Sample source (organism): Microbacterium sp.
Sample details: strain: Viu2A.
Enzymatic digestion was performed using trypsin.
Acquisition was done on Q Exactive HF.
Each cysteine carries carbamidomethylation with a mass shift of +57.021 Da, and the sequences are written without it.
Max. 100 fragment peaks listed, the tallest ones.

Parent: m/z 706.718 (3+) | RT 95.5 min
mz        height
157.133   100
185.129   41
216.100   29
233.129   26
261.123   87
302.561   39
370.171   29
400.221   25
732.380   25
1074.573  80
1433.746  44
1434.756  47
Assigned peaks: y6 at 732.38 | y10 at 1074.57 | y13 +PYV at 1433.75 | b2 +AL at 185.13 | b4 +TN at 400.22 | a2 at 157.13 | int(TN) at 216.10 | int(PY-CO) at 233.13 | int(PY) at 261.12 | y13 isotope at 1434.76
Ranked matches:
- ALTNATLPYVSAIAGKGWER, probability 90%
Modifications: none
Elemental formula: C96H152N26O28
Share of listed intensity explained: 88%
Cleavages seen: 5 of 19
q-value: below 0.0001
Observed mass: 2117.132 Da
Stretches of unproven order: A1-L2, T3-N4, A5-L7, P8-V10, S11-A14, G15-R20